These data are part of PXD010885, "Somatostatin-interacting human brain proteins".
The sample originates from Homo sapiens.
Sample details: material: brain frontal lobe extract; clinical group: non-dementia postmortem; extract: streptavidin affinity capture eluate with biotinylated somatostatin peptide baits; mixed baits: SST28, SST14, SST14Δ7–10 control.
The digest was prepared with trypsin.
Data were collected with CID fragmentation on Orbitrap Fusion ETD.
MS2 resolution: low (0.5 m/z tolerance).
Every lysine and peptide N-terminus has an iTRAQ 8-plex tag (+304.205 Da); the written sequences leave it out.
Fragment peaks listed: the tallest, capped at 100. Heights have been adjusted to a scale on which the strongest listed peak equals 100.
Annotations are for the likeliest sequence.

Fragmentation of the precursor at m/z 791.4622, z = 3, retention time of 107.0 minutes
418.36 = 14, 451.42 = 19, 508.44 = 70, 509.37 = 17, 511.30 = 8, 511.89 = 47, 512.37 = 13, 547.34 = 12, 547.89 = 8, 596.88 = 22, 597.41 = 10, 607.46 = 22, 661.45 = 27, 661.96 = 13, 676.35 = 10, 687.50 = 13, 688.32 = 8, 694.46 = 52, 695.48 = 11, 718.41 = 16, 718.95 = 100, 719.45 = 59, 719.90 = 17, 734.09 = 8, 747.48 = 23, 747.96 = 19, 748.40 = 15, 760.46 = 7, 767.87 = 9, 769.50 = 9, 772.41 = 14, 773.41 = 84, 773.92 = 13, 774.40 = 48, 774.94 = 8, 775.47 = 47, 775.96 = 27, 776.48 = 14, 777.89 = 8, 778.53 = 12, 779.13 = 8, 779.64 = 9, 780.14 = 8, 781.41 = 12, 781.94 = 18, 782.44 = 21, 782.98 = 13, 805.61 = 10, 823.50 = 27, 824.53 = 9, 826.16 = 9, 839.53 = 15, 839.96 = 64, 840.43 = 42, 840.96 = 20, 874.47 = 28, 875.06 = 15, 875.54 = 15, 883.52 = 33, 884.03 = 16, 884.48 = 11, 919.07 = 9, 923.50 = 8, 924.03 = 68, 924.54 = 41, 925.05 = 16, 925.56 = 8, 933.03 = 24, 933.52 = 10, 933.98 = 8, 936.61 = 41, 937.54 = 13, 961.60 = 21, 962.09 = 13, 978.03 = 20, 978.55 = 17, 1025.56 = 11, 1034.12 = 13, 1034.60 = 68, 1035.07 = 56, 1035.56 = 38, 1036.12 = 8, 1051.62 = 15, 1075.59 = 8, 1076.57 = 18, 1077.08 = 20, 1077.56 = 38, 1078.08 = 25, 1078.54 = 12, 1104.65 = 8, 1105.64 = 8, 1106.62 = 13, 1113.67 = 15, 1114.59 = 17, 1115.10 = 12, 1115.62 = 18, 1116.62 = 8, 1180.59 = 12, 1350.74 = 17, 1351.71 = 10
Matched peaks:
451.42	y1 +K
508.44	y2 +G
607.46	y3 +V
694.46	y4 +S
823.50	y5 +E
936.61	y6 +L
1051.62	y7 +D
1180.59	y8 +E
1350.74	y10 +AV
978.03	y13++ +GKD
418.36	b1 +L
511.89	b4++ +GKD
547.34	b5++ +A
596.88	b6++ +V
661.45	b7++ +E
718.95	b8++ +D
839.96	b10++ +LE
883.52	b11++ +S
933.03	b12++ +V
961.60	b13++ +G
1075.59	b5-H2O
924.03	b12-H2O++
509.37	y2 M+1
695.48	y4 M+1
824.53	y5 M+1
937.54	y6 M+1
1351.71	y10 M+1
Sequence: LGKDAVEDLESVGK
Assignment confidence: secure, 99%
Elemental formula: C83[13C]21H178N25[15N]3O33 | Calculated monoisotopic mass: 2371.3727 Da | Explained intensity: 37% | Bond coverage: 11 of 13 | Protein match: Dermcidin (DCD, P81605) | Residues: 83-96 | Protein's organism: Homo sapiens | Observed mass: 2371.365 Da